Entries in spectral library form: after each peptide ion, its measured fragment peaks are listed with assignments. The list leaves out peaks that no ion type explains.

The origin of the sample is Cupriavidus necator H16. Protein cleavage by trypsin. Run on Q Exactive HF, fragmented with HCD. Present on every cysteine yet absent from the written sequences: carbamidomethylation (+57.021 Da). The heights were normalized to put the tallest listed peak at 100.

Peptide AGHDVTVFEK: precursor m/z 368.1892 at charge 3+
84.045 4 imm E-H2O
84.081 33 imm K-NH3
102.055 4 imm E
110.072 29 imm H
120.081 73 imm F
129.102 44 y1-H2O
130.086 23 y1-NH3
147.113 83 y1
195.087 5 int GH
212.116 15 y3²⁺
249.124 28 int FE-CO
253.093 13 int HD
258.145 39 y2-H2O
266.125 13 b3
276.155 42 y2
277.119 13 int FE
282.132 5 b6-H2O²⁺
291.138 5 b6²⁺
310.115 13 int GHD
381.152 46 b4
423.224 100 y3
452.225 7 a5
480.219 24 b5
522.292 25 y4
563.257 45 b6-H2O
581.268 29 b6
623.337 4 y5
Posterior probability: 0.99